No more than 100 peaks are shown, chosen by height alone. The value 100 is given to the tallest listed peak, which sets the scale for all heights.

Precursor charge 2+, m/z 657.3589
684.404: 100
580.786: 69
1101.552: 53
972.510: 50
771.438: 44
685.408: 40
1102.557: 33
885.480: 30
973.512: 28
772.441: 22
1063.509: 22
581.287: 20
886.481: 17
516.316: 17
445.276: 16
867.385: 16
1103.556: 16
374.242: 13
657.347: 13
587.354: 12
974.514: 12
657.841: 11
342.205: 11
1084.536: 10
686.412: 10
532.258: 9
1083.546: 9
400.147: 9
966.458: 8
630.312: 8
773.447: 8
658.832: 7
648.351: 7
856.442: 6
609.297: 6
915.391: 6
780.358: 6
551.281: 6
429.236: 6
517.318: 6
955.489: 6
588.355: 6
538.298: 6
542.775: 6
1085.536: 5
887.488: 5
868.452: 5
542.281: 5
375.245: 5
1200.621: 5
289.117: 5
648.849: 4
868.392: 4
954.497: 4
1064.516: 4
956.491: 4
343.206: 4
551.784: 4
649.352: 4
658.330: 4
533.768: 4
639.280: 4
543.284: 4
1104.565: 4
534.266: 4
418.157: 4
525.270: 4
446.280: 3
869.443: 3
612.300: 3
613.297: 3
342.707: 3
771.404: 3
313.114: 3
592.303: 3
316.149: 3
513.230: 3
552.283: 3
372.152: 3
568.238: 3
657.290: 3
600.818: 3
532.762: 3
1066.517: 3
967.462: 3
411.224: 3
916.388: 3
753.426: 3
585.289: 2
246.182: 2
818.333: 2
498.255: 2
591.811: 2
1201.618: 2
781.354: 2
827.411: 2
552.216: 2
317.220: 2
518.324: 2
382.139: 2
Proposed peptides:
1) LVESNSPAAAGGLK (0.99)
PTMs: none | Formula: C56H96N16O20 | Calculated mass: 1312.6987 Da | Error: +3.5 ppm | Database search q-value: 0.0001 | Precursor neutral mass: 1312.703 Da
Ions assigned: int(SNS) 289.117 | int(VES) 316.149 | y3 317.220 | b3 342.205 | b3 iso1 343.206 | y4 374.242 | y4 iso1 375.245 | b4-18 411.224 | int(ESNS) 418.157 | b4 429.236 | y5 445.276 | y5 iso1 446.280 | y6 516.316 | y6 iso1 517.318 | y6 iso2 518.324 | b5-18 525.270 | y12-18^2 542.281 | y12-17^2 542.775 | y12^2 551.281 | y12^2 iso1 551.784 | y12^2 iso2 552.283 | y7 587.354 | y7 iso1 588.355 | y13-18^2 591.811 | y13-17^2 592.303 | y13^2 600.818 | b6-18 612.300 | b6 630.312 | parent-18^2 648.351 | parent-18^2 iso1 648.849 | parent-18^2 iso2 649.352 | y8 684.404 | y8 iso1 685.408 | y8 iso2 686.412 | y9-18 753.426 | y9 771.438 | y9 iso1 772.441 | y9 iso2 773.447 | y10-17 868.452 | b9 869.443 | y10 885.480 | y10 iso1 886.481 | y10 iso2 887.488 | y11-18 954.497 | y11-17 955.489 | y11-17 iso1 956.491 | y11 972.510 | y11 iso1 973.512 | y11 iso2 974.514 | y12-18 1083.546 | y12-17 1084.536 | y12-17 iso1 1085.536 | y12 1101.552 | y12 iso1 1102.557 | y12 iso2 1103.556 | y12 iso3 1104.565 | y13 1200.621 | y13 iso1 1201.618

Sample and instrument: The sample was obtained from Adineta vaga. Sample details: material: whole animal soluble protein extract. Peptides were produced with trypsin as the protease. The peptides were measured on timsTOF Pro.